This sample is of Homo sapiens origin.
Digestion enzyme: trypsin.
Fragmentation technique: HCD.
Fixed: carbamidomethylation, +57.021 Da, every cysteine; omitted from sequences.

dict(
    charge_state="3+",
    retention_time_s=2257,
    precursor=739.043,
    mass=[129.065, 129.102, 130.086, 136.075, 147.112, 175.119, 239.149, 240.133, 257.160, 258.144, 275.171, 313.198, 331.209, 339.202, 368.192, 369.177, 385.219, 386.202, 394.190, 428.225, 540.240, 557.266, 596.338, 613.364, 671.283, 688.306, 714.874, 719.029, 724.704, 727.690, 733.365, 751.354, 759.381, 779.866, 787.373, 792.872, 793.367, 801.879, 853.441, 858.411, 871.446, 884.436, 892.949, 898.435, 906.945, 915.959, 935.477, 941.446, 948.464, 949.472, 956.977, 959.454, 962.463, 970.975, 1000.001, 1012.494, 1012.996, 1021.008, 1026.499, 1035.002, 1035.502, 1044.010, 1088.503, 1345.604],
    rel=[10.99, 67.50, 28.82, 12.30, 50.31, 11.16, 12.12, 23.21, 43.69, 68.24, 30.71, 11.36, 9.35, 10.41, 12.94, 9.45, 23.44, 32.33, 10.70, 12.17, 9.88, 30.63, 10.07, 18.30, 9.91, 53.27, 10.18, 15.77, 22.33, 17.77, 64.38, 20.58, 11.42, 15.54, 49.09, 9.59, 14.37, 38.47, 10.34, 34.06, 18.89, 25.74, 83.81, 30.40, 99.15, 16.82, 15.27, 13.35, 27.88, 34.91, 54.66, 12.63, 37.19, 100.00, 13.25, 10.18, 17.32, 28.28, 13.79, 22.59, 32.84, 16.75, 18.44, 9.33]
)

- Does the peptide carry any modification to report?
  Yes, the peptide bears carbamylation on the N-terminus.

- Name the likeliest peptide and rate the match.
  [Carbamyl]-IRDEMVATEQERTPLQQK
Certainty: 99%

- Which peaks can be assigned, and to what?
  147.112 -> y1 +K; 275.171 -> y2 +Q; 613.364 -> y5 +PLQ; 714.874 -> y12++; 313.198 -> b2 +[Carbamyl]-IR; 428.225 -> b3 +D; 557.266 -> b4 +E; 688.306 -> b5 +M; 787.373 -> b6 +V; 394.190 -> b6++; 858.411 -> b7 +A; 959.454 -> b8 +T; 1088.503 -> b9 +E; 1345.604 -> b11 +QE; 751.354 -> b12++ +R; 801.879 -> b13++ +T; 906.945 -> b15++ +PL; 970.975 -> b16++ +Q; 1035.002 -> b17++ +Q; 130.086 -> y1-NH3; 257.160 -> y2-H2O; 258.144 -> y2-NH3; 385.219 -> y3-H2O; 386.202 -> y3-NH3; 596.338 -> y5-NH3; 1021.008 -> y17-H2O++; 540.240 -> b4-NH3; 671.283 -> b5-NH3; 941.446 -> b8-H2O; 792.872 -> b13-H2O++; 793.367 -> b13-NH3++; 898.435 -> b15-NH3++; 962.463 -> b16-NH3++; 1026.499 -> b17-NH3++; 129.102 -> a1; 759.381 -> a6; 733.365 -> precursor-NH3+++; 339.202 -> internal-PLQ; 1035.502 -> b17++ 13C

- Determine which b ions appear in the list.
  b2, b3, b4, b5, b6, b7, b8, b9, b11, b12, b13, b15, b16 and b17.

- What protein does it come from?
  Sarcoplasmic/endoplasmic reticulum calcium ATPase 2 (ATP2A2, P16615), residues 235 to 252.